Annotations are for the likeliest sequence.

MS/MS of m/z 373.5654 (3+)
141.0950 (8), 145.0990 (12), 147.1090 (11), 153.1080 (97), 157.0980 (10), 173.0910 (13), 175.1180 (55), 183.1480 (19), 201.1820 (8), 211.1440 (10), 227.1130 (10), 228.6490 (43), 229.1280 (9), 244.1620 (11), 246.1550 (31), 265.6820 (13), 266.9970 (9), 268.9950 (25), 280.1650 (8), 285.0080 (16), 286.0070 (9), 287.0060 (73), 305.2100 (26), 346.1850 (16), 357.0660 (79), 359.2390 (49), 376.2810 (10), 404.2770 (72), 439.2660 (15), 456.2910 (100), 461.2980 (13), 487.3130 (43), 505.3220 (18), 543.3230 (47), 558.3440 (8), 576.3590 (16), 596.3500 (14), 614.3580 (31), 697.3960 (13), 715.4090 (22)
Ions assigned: 173.0910 (TA internal), 175.1180 (y1), 183.1480 (PL-28 internal), 211.1440 (PL internal), 228.6490 (y4(2+)), 229.1280 (y2-17), 246.1550 (y2), 305.2100 (whole tag), 359.2390 (y3), 376.2810 (a1), 404.2770 (b1), 439.2660 (y4-17), 456.2910 (y4), 487.3130 (b2-18), 505.3220 (b2), 543.3230 (y5), 576.3590 (b3), 596.3500 (y6-18), 614.3580 (y6), 697.3960 (y7-18), 715.4090 (y7)
Candidates, best first: {"[+304.2054]-VTASPLAR": "high"}
Elemental formula: C42[13C]7H87N14[15N]O14; Theoretical neutral mass: 1117.6762 Da; Matched intensity: 60%; Bond coverage: 7 of 7; Precursor neutral mass: 1117.674 Da; Residues whose order the peaks leave open: none

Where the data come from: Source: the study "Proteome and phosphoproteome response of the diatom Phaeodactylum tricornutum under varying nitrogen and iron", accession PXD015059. In terms of species, the sample is from Phaeodactylum tricornutum. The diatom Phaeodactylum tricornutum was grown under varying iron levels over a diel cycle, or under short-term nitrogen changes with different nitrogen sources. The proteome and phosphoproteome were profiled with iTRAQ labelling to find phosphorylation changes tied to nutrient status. Recorded for this sample: material: cells. The peptides come from proteins digested with trypsin. Instrument used: LTQ Orbitrap Velos.